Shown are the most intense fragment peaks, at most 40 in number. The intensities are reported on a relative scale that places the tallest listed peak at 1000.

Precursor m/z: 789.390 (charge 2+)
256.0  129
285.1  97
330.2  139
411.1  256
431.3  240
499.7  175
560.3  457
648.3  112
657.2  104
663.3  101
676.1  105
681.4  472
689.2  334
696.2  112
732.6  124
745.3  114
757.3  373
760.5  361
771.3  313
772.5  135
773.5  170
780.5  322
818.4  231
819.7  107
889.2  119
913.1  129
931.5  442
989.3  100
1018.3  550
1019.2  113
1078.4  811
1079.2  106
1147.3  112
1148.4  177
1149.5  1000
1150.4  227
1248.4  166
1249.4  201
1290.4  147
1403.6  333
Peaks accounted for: 431.3 = y(3) +E(me)LR; 560.3 = y(4) +E; 689.2 = y(5) +E; 818.4 = y(6) +E; 931.5 = y(7) +L; 1078.4 = y(8) +M(ox); 1149.5 = y(9) +A; 1248.4 = y(10) +V; 681.4 = y(11)++ +L; 330.2 = b(3) +SEL; 760.5 = b(7); 889.2 = b(8) +E; 1018.3 = b(9) +E; 1147.3 = b(10) +E; 1290.4 = b(11) +E(me); 1403.6 = b(12) +L; 411.1 = b(4)-H2O; 780.5 = precursor-H2O++; 1019.2 = b(9) 13C; 1150.4 = y(9) 13C
First choice: SELVAM(ox)LEEEE(me)LR (confidence 85%); other (confidence 15%)
Mods: oxidation on M6 and methylation on E11
Monoisotopic mass: 1576.7654 Da
Intensity explained: 70%
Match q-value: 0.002
Source protein: ADP-ribosylation factor-like protein 1 (ARL1, P40616)
Observed mass: 1576.765 Da
Stretches of unproven order: S1-E2

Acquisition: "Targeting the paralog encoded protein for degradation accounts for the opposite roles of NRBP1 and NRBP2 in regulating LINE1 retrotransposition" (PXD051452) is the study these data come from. Source organism: Homo sapiens. The protease here was trypsin. Fragment masses are of low resolution, good to about 0.5 m/z.